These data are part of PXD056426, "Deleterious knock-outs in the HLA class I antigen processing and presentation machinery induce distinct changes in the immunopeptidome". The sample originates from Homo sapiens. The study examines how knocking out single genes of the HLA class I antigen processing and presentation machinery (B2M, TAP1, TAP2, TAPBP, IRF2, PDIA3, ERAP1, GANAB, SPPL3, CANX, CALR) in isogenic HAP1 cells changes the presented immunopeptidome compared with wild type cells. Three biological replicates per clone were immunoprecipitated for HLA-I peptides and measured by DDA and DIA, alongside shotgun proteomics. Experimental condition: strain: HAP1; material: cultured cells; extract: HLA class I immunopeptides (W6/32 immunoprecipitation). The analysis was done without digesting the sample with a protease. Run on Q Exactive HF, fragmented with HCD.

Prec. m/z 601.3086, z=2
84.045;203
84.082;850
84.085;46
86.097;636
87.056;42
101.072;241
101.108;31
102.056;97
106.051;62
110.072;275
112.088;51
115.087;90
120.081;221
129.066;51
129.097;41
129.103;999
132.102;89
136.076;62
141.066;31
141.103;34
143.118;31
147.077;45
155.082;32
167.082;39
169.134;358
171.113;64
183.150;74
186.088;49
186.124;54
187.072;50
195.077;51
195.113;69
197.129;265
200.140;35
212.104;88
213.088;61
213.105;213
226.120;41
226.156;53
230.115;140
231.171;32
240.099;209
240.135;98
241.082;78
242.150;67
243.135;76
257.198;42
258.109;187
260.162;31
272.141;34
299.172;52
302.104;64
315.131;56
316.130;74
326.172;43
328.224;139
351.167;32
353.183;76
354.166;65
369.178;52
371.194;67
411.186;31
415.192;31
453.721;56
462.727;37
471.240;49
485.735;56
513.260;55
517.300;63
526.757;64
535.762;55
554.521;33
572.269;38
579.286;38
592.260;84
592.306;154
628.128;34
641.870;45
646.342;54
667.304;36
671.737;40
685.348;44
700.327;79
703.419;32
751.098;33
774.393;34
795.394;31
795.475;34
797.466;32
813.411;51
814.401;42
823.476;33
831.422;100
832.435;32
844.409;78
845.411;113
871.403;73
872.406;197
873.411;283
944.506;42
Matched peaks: y1+ = 132.102, y2+ = 260.162, y4+ = 517.300, y5+ = 646.342, y6+ = 774.393, y7+ = 831.422, y8+ = 944.506, b2+ = 258.109, b3+ = 371.194, b7+ = 813.411, b9++ = 535.762, y2-H2O+ = 242.150, y2-NH3+ = 243.135, y7-NH3+ = 814.401, b2-H2O+ = 240.099, b2-NH3+ = 241.082, b3-H2O+ = 353.183, b3-NH3+ = 354.166, b4-NH3+ = 411.186, b6-H2O+ = 667.304, b7-H2O+ = 795.394, b8-H2O++ = 462.727, b9-H2O++ = 526.757, a1+ = 101.072, a2+ = 230.115, parent-H2O++ = 592.306, int(IGQ) = 299.172, int(GQE) = 315.131, imm. E-H2O = 84.045, imm. K-NH3 = 84.082, imm. L/I = 86.097, imm. K = 101.108, imm. E = 102.056
Possible sequences:
1) QEIGQEKEQL: 99%
PTMs: none
Calculated mass: 1200.5986 Da
Precursor error: +3.3 ppm
Share of listed intensity explained: 41%
Bonds covered: 8 of 9
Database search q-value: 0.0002
Protein match: GRIP1-associated protein 1 (GRIPAP1, Q4V328)
Precursor neutral mass: 1200.603 Da